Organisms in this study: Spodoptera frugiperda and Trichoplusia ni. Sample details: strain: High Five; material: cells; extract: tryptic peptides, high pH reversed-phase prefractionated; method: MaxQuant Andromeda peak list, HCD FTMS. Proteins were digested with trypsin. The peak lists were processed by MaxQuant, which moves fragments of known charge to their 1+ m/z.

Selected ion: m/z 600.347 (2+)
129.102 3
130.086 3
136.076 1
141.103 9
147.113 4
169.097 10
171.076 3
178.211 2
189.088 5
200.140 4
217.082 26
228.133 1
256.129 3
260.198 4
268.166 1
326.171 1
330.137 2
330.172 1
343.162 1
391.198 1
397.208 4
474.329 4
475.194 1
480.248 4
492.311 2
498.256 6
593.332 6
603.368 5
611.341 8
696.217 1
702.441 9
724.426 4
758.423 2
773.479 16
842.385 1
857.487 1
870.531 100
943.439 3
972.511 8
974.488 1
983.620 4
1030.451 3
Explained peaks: y1 +K (147.113) | y2 +I (260.198) | y4 +TI (474.329) | y5 +E (603.368) | y6 +V (702.441) | y7 +A (773.479) | y8 +P (870.531) | y9 +L (983.620) | y9^2 (492.311) | b2 +TD (217.082) | b5 +LPA (498.256) | y1-18 (129.102) | y1-17 (130.086) | b5-18 (480.248) | a2 (189.088) | internal-PA-28 (141.103) | internal-PA (169.097) | internal-PAV (268.166) | internal-DLP (326.171) | internal-DLPA (397.208) | internal-PAVETI (611.341)
Rank 1: TDLPAVETIIK
Conf.: 0.99
Modified residues: none; Molecular formula: C54H94N12O18; Calculated mass: 1198.6809 Da; Intensity explained: 81%; Measured neutral mass: 1198.679 Da